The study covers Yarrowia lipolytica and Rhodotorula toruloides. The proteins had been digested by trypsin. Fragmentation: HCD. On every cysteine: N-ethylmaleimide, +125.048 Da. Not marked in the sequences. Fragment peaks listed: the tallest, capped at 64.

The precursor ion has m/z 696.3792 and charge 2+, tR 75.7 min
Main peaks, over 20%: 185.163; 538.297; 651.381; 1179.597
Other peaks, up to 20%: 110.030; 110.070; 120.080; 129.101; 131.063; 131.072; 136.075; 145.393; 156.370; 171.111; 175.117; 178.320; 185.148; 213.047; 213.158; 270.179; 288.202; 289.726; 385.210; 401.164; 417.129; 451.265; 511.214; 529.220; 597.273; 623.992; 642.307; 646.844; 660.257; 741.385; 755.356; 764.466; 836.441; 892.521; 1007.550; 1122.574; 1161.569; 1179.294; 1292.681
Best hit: VLGDDQLISYLR (99%)
Modified residues: none; Precursor mass error: -1.3 ppm; Backbone bonds with an ion: 11 of 11; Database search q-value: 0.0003; Residues the ladder does not order: none
Interpreted peaks: y(1) 175.12, y(2) 288.20, y(3) 451.27, y(4) 538.30, y(5) 651.38, y(6) 764.47, y(7) 892.52, y(8) 1007.55, y(9) 1122.57, y(10) 1179.60, y(11) 1292.68, y(11)++ 646.84, b(2) 213.16, b(3) 270.18, b(4) 385.21, b(8)-H2O 836.44, a(2) 185.16, int LG 171.11, int LGDD 401.16, immonium Y 136.08